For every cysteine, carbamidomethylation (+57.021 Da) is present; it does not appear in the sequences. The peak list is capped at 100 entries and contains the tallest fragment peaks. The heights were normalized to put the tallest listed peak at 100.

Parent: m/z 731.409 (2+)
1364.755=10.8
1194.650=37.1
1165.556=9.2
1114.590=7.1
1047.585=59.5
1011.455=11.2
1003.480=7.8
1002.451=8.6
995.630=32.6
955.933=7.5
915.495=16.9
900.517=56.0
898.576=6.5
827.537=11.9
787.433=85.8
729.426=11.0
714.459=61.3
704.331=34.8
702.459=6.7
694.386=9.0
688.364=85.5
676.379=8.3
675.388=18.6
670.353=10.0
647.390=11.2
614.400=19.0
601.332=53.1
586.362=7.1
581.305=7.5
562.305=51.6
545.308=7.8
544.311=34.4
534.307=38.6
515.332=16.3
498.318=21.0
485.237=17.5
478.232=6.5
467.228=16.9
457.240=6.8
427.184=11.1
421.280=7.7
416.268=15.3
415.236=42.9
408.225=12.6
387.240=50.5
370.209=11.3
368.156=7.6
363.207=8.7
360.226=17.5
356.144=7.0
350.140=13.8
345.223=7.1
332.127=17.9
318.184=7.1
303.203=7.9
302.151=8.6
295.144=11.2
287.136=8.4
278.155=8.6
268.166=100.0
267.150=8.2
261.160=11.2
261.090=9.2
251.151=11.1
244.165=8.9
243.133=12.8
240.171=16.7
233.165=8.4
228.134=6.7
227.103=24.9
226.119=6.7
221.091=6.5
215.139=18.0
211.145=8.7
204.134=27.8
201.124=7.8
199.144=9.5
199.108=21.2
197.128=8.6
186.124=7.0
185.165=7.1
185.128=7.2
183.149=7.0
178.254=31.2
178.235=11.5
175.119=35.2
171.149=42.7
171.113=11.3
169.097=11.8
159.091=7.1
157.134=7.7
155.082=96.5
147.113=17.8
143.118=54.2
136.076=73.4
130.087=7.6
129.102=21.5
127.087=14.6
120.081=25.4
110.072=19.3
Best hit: PGLFFIVSGPSGVGK
Certainty: confident, 99%
Modified residues: none | Elemental formula: C70H108N16O18 | Calculated monoisotopic mass: 1460.8028 Da | Explained intensity: 54% | Cleavages seen: 13 of 14
Fragment annotation: immonium F at 120.081 | a2 at 127.087 | y1-H2O at 129.102 | y1-NH3 at 130.087 | GL-CO internal at 143.118 | y1 at 147.113 | b2 at 155.082 | GL internal at 171.113 | y2-H2O at 186.124 | y2 at 204.134 | LF-CO internal at 233.165 | a3 at 240.171 | LF internal at 261.160 | FF-CO internal at 267.150 | b3 at 268.166 | FF internal at 295.144 | y3 at 303.203 | GLF internal at 318.184 | y4 at 360.226 | a4 at 387.240 | b4 at 415.236 | a5 at 534.307 | y6 at 544.311 | b5 at 562.305 | y7 at 601.332 | a6 at 647.390 | y8-H2O at 670.353 | b6 at 675.388 | y8 at 688.364 | y9 at 787.433 | y10 at 900.517 | y11 at 1047.585 | y12 at 1194.650 | y14 at 1364.755

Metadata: Species of origin: Moorella thermoacetica ATCC 39073. Conditions of this sample: strain: ATCC 39073. Protein cleavage by trypsin. For these measurements the instrument was Orbitrap Fusion Lumos and fragmentation was done by HCD.